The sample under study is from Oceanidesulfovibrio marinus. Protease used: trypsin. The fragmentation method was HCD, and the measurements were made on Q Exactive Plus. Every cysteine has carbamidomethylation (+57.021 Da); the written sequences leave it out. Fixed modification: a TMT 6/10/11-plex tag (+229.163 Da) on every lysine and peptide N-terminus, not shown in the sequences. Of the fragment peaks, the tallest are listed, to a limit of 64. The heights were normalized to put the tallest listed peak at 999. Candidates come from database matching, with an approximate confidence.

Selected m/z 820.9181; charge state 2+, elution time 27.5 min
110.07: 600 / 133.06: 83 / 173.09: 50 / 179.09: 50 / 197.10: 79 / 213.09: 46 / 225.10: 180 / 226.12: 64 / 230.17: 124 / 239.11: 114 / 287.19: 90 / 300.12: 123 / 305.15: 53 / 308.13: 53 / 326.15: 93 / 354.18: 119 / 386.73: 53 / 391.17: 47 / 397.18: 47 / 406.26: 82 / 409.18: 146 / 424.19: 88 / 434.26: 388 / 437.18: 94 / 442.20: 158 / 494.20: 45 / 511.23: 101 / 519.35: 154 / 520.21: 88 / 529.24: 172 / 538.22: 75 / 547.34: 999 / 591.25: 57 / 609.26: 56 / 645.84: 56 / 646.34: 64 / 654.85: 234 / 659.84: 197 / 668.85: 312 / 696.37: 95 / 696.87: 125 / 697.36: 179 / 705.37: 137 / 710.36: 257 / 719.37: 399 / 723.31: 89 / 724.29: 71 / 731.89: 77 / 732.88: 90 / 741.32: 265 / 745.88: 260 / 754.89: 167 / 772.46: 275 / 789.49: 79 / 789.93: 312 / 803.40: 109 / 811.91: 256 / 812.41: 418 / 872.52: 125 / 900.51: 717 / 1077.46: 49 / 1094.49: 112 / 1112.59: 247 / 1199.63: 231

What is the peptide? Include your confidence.
GFLPQQPDSHTAN
Probability: 0.99
Other contenders: none found

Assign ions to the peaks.
| m/z | ion |
|---|---|
| 110.07 | immonium H |
| 133.06 | y1 |
| 173.09 | internal TA |
| 197.10 | internal SH-CO |
| 213.09 | internal PD |
| 225.10 | internal SH |
| 226.12 | internal PQ |
| 230.17 | tag ion |
| 239.11 | internal HT |
| 287.19 | b1 |
| 300.12 | internal PDS |
| 305.15 | y3 |
| 308.13 | internal SHT-H2O |
| 326.15 | internal SHT |
| 354.18 | internal PQQ |
| 397.18 | internal SHTA |
| 406.26 | a2 |
| 424.19 | y4-H2O |
| 434.26 | b2 |
| 437.18 | internal PDSH |
| 442.20 | y4 |
| 511.23 | y5-H2O |
| 519.35 | a3 |
| 529.24 | y5 |
| 538.22 | internal PDSHT |
| 547.34 | b3 |
| 609.26 | internal PDSHTA |
| 659.84 | b10-H2O++ |
| 668.85 | b10++ |
| 710.36 | b11-H2O++ |
| 719.37 | b11++ |
| 723.31 | y7-H2O |
| 724.29 | y7-NH3 |
| 741.32 | y7 |
| 745.88 | b12-H2O++ |
| 754.89 | b12++ |
| 772.46 | b5 |
| 811.91 | precursor-H2O++ |
| 812.41 | precursor-NH3++ |
| 872.52 | a6 |
| 900.51 | b6 |
| 1077.46 | y10-NH3 |
| 1094.49 | y10 |
| 1112.59 | b8 |
| 1199.63 | b9 |

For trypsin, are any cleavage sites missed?
No missed cleavages.

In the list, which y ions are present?
y1, y3, y4, y5, y7 and y10.

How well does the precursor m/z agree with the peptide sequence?
The m/z should be 820.9151 in theory, so the error is +3.6 ppm.